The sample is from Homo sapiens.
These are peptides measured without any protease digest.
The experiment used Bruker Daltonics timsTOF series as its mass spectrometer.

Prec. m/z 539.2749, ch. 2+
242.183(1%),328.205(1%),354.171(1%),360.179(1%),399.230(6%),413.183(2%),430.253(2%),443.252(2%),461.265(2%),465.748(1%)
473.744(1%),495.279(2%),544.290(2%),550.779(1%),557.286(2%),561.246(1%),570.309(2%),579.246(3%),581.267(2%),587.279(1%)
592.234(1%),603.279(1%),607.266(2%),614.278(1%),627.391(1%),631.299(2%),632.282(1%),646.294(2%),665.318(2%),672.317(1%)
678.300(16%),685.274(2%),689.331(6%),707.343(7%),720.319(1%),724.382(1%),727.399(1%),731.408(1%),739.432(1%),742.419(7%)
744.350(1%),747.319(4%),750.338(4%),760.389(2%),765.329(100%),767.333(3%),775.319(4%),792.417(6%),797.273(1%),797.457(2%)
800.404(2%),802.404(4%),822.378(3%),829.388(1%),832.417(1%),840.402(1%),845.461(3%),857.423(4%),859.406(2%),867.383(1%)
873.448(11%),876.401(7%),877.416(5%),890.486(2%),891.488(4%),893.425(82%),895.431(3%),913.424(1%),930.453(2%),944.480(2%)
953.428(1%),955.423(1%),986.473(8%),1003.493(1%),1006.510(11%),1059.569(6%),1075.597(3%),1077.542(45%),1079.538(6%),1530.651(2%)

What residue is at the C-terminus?
Tryptophan, i.e. W.

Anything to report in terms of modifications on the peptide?
No, none to report.

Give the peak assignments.
  765.329 y6
  893.425 y7
  1077.542 precursor
  678.300 y5
  873.448 b8
  1006.510 y8
  876.401 y7-NH3
  742.419 b7
  877.416 y7-NH3 M+1
  747.319 y6-H2O
  845.461 a8
  607.266 y4
  627.391 b6
  242.183 int(LK)

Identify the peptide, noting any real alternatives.
ALKSARDMW, 0.99